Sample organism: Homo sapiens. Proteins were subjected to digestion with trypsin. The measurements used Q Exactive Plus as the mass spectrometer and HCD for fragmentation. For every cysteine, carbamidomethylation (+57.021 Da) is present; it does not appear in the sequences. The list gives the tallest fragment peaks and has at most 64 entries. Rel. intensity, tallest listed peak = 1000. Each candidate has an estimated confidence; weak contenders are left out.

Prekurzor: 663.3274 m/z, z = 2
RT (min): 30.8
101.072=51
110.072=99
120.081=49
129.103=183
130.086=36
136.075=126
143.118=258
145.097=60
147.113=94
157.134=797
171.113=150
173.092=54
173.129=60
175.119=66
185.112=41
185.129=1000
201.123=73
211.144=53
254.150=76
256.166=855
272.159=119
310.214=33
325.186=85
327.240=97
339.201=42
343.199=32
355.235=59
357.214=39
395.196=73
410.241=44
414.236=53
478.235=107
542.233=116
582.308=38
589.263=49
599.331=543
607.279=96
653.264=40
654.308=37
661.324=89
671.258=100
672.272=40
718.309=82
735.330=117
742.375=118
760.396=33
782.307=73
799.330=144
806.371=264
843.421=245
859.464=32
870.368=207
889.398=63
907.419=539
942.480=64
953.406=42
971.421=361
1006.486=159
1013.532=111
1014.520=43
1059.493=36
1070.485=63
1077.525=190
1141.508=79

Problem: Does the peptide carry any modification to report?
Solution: Reportable modification: yes; oxidation on M9 and oxidation on M10.

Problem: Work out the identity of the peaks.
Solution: 147.113: y1 +K; 395.196: y3 +M[Oxidation]T; 542.233: y4 +M[Oxidation]; 799.330: y6 +QE; 870.368: y7 +A; 971.421: y8 +T; 1070.485: y9 +V; 185.129: b2 +AI; 256.166: b3 +A; 355.235: b4 +V; 129.103: y1-18; 130.086: y1-17; 478.235: y4-64; 607.279: y5-64; 653.264: y5-18; 735.330: y6-64; 782.307: y6-17; 806.371: y7-64; 907.419: y8-64; 953.406: y8-18; 1006.486: y9-64; 1077.525: y10-64; 157.134: a2; 327.240: a4; 143.118: internal AV-28; 145.097: internal TA-28; 171.113: internal AV; 173.092: internal TA; 173.129: internal VT-28; 201.123: internal VT; 254.150: internal AVT-18; 272.159: internal AVT; 343.199: internal AVTA; 101.072: Imm-Q

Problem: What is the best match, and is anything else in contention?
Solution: AIAVTAQEM[Oxidation]M[Oxidation]TK
Match confidence: confident, 99%

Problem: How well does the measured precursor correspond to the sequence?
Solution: Theory gives m/z 663.3256; the error is then +2.7 ppm.

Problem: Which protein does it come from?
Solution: Talin-2 (TLN2, Q9Y4G6), residues 1864 to 1875.

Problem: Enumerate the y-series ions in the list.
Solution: y1, y3, y4, y6, y7, y8 and y9.

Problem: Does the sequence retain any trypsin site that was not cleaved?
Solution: No site was missed.